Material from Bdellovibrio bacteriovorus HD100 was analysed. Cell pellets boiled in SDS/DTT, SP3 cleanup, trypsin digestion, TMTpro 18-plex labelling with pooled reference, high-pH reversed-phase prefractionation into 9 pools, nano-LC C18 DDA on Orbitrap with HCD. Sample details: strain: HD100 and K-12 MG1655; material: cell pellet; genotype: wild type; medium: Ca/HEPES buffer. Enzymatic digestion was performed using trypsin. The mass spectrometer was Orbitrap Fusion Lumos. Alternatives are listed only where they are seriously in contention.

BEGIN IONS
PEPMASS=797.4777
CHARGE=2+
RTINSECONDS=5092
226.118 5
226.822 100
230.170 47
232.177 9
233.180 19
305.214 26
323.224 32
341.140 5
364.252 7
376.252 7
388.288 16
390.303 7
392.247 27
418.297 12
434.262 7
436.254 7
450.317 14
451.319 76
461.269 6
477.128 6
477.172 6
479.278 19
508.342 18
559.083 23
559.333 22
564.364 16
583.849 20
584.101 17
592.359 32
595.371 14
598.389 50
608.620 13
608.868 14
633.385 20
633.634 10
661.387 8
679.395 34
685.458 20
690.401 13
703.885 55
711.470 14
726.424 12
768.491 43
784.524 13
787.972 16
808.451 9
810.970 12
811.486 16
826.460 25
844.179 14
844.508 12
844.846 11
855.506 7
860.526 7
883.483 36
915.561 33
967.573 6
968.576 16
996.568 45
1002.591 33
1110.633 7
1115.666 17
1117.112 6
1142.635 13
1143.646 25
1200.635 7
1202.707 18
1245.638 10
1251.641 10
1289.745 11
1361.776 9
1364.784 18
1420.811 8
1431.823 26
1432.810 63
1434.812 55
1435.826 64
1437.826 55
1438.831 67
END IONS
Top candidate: [TMTpro]-SSLSFGLFK[TMTpro]
Confidence: 99%
Runners-up: -
Modified residues: a TMTpro tag on the N-terminus and a TMTpro tag on K9; Molecular formula: C63[13C]14H122N12[15N]4O19; Monoisotopic mass: 1592.9423 Da; Error: -0.9 ppm; Intensity explained: 34%; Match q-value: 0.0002; Measured neutral mass: 1592.941 Da; Stretches of unproven order: none
What each peak is: 451.319 y1, 598.389 y2, 996.568 b7, 768.491 y4, 883.483 b6, 679.395 b4, 1002.591 y6, 915.561 y5, 592.359 b3, 392.247 b1, 305.214 tag ion, 826.460 b5, 479.278 b2, 1202.707 y8, 1115.666 y7, 564.364 a3, 968.576 a7, 711.470 y3, 808.451 b5-H2O, 661.387 b4-H2O, 364.252 a1, 461.269 b2-H2O